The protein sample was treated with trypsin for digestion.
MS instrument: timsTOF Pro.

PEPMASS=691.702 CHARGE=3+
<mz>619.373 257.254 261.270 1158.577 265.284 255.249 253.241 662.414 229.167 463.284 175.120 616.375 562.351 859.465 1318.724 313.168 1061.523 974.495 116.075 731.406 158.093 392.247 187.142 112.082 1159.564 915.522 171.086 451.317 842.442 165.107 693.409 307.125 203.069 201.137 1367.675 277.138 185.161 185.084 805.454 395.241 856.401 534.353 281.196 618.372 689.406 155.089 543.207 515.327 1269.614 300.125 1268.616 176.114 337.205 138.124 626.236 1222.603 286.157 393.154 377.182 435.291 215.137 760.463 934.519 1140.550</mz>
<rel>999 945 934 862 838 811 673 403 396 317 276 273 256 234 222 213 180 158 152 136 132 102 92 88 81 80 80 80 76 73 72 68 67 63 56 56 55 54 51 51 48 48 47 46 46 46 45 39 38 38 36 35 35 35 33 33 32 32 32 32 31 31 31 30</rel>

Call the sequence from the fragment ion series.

At charge 3+, a precursor m/z of 691.702 gives a neutral mass of 2072.084 Da.

y ladder (C-terminus first), start = water + proton (19.018):
y1 175.120: +156.102 = R
y(n) 515.327: +340.207 = unidentified residues
y(n) 616.375: +101.048 = T
y(n) 731.406: +115.031 = D
y(n) 859.465: +128.059 = Q
y(n) 974.495: +115.030 = D
y(n) 1061.523: +87.028 = S
y(n) 1158.577: +97.054 = P
Subtract the last y ion from the whole peptide (MH+): 914.51 = unidentified residues

b ladder, starting at 1.007 for a proton, read from the N-terminus:
b1 392.247: +391.240 = S with the terminal +304.21
b2 463.284: +71.037 = A
b3 562.351: +99.067 = V
b4 619.373: +57.022 = G
b(n) 915.522: +296.149 = unidentified residues

Sequence with mass gaps: [+304.2071]-SAVG[296.149]PSDQDT[340.207]R.

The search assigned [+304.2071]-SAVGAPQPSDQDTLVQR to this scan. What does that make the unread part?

APQ weighs 296.148, for the gap of 296.149.
LVQ weighs 340.211, for the gap of 340.207.
Total: 2072.082 Da calculated, 2072.084 Da from the precursor.

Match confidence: firm, 99%
Peak labels: 619.373: b4 | 1158.577: y10 | 463.284: b2 | 175.120: y1 | 616.375: y5 | 562.351: b3 | 859.465: y7 | 1061.523: y9 | 974.495: y8 | 731.406: y6 | 158.093: y1-NH3 | 392.247: b1 | 915.522: b7 | 842.442: y7-NH3 | 534.353: a3 | 543.207: PSDQD internal | 515.327: y4 | 1269.614: y11-NH3 | 1268.616: y11-H2O | 435.291: a2